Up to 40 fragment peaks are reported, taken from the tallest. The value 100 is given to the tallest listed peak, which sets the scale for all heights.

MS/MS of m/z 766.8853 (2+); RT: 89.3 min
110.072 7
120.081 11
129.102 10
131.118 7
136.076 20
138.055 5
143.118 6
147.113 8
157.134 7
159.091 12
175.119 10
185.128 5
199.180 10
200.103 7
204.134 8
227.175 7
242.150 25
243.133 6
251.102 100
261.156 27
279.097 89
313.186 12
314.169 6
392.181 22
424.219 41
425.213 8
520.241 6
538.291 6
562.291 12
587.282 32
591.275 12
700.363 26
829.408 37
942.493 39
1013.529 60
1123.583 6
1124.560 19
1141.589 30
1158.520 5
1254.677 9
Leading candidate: DYLQALELYYGGK
Estimated probability: 99%
Error: +0.1 ppm
Explained intensity: 88%
Bonds covered: 11 of 12
Protein: ParB-like partition protein (Pden_5036, A1BC52)
Fragment assignments: 129.102 = y(1)-H2O | 136.076 = Y immonium | 147.113 = y(1) | 157.134 = int. AL-CO | 185.128 = int. AL | 200.103 = int. QA | 204.134 = y(2) | 242.150 = int. LQ | 243.133 = int. LE | 251.102 = a(2) | 261.156 = y(3) | 279.097 = b(2) | 313.186 = int. LQA | 314.169 = int. ALE | 392.181 = b(3) | 424.219 = y(4) | 520.241 = b(4) | 562.291 = y(10)-H2O 2+ | 587.282 = y(5) | 591.275 = b(5) | 700.363 = y(6) | 829.408 = y(7) | 942.493 = y(8) | 1013.529 = y(9) | 1123.583 = y(10)-H2O | 1124.560 = y(10)-NH3 | 1141.589 = y(10) | 1254.677 = y(11)

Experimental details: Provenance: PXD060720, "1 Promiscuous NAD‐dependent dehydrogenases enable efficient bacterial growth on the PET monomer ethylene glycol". The sample originates from Paracoccus denitrificans SD1. The protease here was trypsin. The peptide ions were fragmented by HCD; the mass spectrometer was Orbitrap Exploris 480.